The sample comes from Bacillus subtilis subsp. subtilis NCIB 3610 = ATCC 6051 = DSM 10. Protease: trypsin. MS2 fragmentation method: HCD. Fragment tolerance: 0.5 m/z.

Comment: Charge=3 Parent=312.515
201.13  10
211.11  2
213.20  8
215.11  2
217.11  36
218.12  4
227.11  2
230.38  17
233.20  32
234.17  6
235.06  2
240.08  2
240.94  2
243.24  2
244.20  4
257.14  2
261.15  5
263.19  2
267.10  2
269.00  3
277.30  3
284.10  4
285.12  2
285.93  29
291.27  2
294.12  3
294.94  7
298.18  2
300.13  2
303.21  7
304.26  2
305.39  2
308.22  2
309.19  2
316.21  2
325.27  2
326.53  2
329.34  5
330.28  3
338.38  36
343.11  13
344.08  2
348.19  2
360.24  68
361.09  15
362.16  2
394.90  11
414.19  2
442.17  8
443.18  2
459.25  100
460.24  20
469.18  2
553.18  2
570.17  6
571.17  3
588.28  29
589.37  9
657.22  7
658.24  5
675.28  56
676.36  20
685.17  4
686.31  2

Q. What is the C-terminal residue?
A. Lysine (K)

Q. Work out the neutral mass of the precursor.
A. Using (m/z − 1.00728) × 3, the mass is 934.523 Da.

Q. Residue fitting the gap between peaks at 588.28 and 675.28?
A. The separation is 87.00, consistent with serine (S) at residue mass 87.03.

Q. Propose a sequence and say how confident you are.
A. M[+15.9949]LSEKALK - fairly high, 90%

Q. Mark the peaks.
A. 230.38 y4^2+ or b4-H2O^2+ | 233.20 a2 | 261.15 b2 | 303.21 b5^2+ | 338.38 y6^2+ | 348.19 b3 | 394.90 y7^2+ | 442.17 y4-NH3 | 443.18 y4-NH3 M+1 | 459.25 y4 | 460.24 y4 M+1 | 588.28 y5 | 589.37 y5 M+1 | 675.28 y6

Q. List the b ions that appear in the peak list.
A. b2, b3 and b5.

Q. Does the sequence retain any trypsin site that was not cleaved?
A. No cut occurred after K5, so the count is 1.

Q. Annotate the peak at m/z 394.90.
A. The ion at m/z 394.90 is y7^2+, corresponding to the last 7 residues (LSEKALK), charge 2+.